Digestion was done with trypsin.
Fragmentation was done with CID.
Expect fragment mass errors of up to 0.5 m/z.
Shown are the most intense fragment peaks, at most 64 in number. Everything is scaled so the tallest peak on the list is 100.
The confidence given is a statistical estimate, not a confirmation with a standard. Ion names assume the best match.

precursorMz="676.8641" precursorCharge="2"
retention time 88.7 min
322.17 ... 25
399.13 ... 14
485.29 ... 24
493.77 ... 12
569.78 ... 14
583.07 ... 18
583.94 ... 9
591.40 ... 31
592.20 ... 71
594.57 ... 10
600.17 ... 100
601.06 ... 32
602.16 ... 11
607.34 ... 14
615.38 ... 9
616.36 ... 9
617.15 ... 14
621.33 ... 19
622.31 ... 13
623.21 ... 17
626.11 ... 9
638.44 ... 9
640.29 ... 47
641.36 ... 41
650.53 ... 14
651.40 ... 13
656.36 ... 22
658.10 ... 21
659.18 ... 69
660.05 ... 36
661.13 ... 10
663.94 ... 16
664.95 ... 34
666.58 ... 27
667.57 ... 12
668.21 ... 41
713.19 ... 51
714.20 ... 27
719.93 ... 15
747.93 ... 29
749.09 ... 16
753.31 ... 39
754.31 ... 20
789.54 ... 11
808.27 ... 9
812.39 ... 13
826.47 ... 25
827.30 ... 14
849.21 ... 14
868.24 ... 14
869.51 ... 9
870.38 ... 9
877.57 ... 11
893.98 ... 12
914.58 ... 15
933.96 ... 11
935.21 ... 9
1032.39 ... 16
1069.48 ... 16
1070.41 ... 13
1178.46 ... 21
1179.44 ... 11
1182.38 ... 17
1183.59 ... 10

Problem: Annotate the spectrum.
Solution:
322.17: y(2)+
399.13: b(4)+
485.29: y(3)+
592.20: y(9)++
600.17: y(4)+
601.06: y(4)+ isotope
623.21: b(6)-NH3+
640.29: b(6)+
668.21: p-H2O++
713.19: y(5)+
714.20: y(5)+ isotope
753.31: b(7)+
754.31: b(7)+ isotope
826.47: y(6)+
827.30: y(6)+ isotope
868.24: b(8)+
1069.48: y(8)+
1070.41: y(8)+ isotope
1178.46: b(10)+
1179.44: b(10)+ isotope
1182.38: y(9)+

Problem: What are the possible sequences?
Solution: AVLDQLLDYFR (almost certain, 99%)

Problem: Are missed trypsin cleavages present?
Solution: No, none.

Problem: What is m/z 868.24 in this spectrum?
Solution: For m/z 868.24, the assignment is b(8)+: the first 8 residues (AVLDQLLD), charge 1+.

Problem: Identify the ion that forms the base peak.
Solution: At m/z 600.17 the ion is y(4)+, which denotes the last 4 residues (DYFR), charge 1+.